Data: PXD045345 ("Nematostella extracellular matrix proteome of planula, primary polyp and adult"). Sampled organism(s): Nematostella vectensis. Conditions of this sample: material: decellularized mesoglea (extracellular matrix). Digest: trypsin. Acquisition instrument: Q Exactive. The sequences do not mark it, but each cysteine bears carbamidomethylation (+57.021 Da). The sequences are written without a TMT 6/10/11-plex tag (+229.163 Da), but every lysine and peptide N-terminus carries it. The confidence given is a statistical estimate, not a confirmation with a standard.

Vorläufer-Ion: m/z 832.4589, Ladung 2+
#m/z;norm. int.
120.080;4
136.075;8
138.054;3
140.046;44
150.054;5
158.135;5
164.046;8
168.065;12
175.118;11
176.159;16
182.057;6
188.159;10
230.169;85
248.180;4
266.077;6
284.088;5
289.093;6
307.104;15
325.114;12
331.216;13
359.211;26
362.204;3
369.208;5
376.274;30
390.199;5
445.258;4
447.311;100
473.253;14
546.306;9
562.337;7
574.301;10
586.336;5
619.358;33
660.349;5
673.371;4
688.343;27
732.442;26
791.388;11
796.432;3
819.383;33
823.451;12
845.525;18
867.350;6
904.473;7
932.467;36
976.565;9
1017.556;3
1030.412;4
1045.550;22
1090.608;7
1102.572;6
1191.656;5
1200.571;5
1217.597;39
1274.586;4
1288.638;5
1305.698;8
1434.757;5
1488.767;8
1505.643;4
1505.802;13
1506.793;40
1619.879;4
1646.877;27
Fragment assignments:
376.27 y_1 +K
447.31 y_2 +A
562.34 y_3 +D
619.36 y_4 +G
732.44 y_5 +L
845.53 y_6 +L
976.57 y_7 +M
1090.61 y_8 +N
1191.66 y_9 +T
1305.70 y_10 +N
359.21 b_1 +E
473.25 b_2 +N
574.30 b_3 +T
688.34 b_4 +N
819.38 b_5 +M
932.47 b_6 +L
1045.55 b_7 +L
1102.57 b_8 +G
1217.60 b_9 +D
1288.64 b_10 +A
1200.57 b_9-NH3
331.22 a_1
445.26 a_2
546.31 a_3
660.35 a_4
791.39 a_5
904.47 a_6
1017.56 a_7
823.45 precursor-H2O 2+
230.17 whole tag
Assignment: ENTNMLLGDAK
Estimated probability: 99%
Runners-up: nothing close
PTMs: only the fixed ones; Cleavages seen: 10 of 10; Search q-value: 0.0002